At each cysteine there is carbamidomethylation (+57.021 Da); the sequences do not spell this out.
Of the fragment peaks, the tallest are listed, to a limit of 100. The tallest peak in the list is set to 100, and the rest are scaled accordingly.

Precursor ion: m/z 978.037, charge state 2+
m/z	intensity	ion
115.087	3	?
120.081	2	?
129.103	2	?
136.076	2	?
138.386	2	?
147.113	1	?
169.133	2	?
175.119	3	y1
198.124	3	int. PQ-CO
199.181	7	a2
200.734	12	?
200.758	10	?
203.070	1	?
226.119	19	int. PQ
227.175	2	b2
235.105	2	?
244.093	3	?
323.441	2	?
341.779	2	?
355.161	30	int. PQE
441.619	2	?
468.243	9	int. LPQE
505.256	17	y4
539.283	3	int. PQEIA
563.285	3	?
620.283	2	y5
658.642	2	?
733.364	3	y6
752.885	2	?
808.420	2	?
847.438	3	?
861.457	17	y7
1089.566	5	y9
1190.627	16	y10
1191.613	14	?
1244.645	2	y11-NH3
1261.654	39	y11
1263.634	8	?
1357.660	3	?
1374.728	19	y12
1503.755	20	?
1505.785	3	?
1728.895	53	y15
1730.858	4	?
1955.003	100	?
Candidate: LLPQEIATIDKLDCGLR (confidence 0.99)
Modifications: only the fixed ones | Calculated mass: 1954.0557 Da | Intensity explained: 54% | Bonds covered: 10 of 16 | Protein: tRNA (guanine(26)-N(2))-dimethyltransferase (LOC552018, A0A7M7GNJ2) | Position in protein: 799-815 | Measured neutral mass: 1954.059 Da

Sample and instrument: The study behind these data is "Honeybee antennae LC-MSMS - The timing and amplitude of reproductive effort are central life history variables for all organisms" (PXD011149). organism=Apis mellifera. The peptides come from proteins digested with trypsin. Data were collected on Q Exactive.